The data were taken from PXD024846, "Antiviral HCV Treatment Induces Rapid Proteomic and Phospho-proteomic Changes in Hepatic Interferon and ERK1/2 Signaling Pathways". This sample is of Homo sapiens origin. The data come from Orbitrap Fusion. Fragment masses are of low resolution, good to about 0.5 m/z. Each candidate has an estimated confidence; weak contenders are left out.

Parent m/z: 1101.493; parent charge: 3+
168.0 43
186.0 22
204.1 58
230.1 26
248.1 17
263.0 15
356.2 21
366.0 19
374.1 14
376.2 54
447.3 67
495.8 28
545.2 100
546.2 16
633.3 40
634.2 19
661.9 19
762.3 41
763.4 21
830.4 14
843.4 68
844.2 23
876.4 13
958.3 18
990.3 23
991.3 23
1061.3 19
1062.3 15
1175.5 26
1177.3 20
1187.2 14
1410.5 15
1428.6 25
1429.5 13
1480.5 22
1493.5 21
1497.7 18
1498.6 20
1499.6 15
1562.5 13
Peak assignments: y(1) (376.2), y(2) (447.3), y(3) (633.3), y(4) (762.3), y(10) (1562.5), y(11)(2+) (830.4), b(3) (545.2), b(6) (843.4), b(7) (990.3), b(7)(2+) (495.8), b(8) (1061.3), b(9) (1175.5), b(10)(2+) (661.9), b(12) (1480.5), b(3) isotope (546.2), y(3) isotope (634.2), y(4) isotope (763.4), b(6) isotope (844.2), b(8) isotope (1062.3)
Rank 1: (+229.16)-EADPSNFANFSAYPS(+79.97)EEDM(+15.99)IEWAK(+229.16)
Assignment confidence: fairly confident
Close rivals: (+229.16)-EADPSNFANFS(+79.97)AYPSEEDM(+15.99)IEWAK(+229.16) (doubtful)
Too few site-determining ions to place the modification firmly.
Modified residues: a TMT 6/10/11-plex tag on the N-terminus, phosphorylation on S15, oxidation on M19 and a TMT 6/10/11-plex tag on K24
Elemental formula: C138[13C]8H211N30[15N]2O51PS
Monoisotopic mass: 3301.4568 Da
Share of listed intensity explained: 58%
Protein match: Epidermal growth factor receptor substrate 15 (EPS15, P42566)
Position in protein: 837-860
Residues the ladder does not order: E1-D3, P4-N6, S11-A12, S15-I20